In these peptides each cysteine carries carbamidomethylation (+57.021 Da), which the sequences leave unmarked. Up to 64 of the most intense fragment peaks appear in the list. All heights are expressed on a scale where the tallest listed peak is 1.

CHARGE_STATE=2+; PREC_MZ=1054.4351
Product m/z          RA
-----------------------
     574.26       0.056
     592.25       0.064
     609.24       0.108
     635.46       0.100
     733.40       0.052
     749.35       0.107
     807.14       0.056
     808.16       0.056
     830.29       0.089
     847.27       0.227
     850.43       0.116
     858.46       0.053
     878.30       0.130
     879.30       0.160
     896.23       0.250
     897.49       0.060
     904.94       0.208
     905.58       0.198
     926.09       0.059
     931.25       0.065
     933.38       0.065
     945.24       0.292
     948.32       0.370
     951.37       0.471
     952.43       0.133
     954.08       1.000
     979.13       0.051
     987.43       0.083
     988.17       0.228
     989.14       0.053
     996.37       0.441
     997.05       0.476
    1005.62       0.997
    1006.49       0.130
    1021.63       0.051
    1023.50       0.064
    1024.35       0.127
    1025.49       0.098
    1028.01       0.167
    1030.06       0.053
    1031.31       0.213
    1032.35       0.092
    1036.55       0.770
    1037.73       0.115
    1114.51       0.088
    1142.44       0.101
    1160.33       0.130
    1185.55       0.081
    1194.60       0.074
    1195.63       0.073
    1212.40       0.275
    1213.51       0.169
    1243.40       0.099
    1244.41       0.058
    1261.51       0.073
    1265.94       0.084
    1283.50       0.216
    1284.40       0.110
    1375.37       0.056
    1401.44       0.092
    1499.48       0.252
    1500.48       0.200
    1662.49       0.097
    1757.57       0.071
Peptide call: SNPFYSEAYTTNGS[+79.9663]GTGFK - 85% / SNPFYSEAYTTNGSGT[+79.9663]GFK - 10%
The fragments leave the site open.
Modifications: phosphorylation on S14 | Theoretical neutral mass: 2106.8572 Da | Precursor mass error: -0.7 ppm | Neutral mass: 2106.856 Da
Assigned peaks, taking the likeliest candidate: y7 733.40, y8 847.27, y9 948.32, y11 1212.40, y12 1283.50, y14 1499.48, y15 1662.49, y16^2+ 905.58, y17^2+ 954.08, b5 609.24, b8 896.23, b10 1160.33, b11 1261.51, b12 1375.37, b16 1757.57, y8-98 749.35, y9-98 850.43, y9-17 931.25, y10-98 951.37, y10-18 1031.31, y11-98 1114.51, y12-98 1185.55, y14-98 1401.44, y17-98^2+ 904.94, b5-17 592.25, b7-18 807.14, b8-18 878.30, b8-17 879.30, b10-18 1142.44, b11-18 1243.40, prec-98^2+ 1005.62, y10-98 M+1 952.43, y11 M+1 1213.51, y12 M+1 1284.40, y14 M+1 1500.48

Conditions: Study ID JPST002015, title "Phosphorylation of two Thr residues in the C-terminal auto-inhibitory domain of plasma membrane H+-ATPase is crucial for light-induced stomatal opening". The sample was prepared from Arabidopsis thaliana. Guard cell protoplasts stopped with TCA; urea lysis, reduction/alkylation, Lys-C/trypsin digestion, phosphopeptide enrichment by HAMMOC (lactic acid-modified titania); nanoLC-MS/MS on C18, LTQ-Orbitrap, DDA top-10. Experimental condition: material: guard cell protoplasts; extract: phosphopeptides (HAMMOC enrichment). The digesting enzyme was trypsin. The instrument was LTQ Orbitrap. Expect fragment mass errors of up to 0.5 m/z.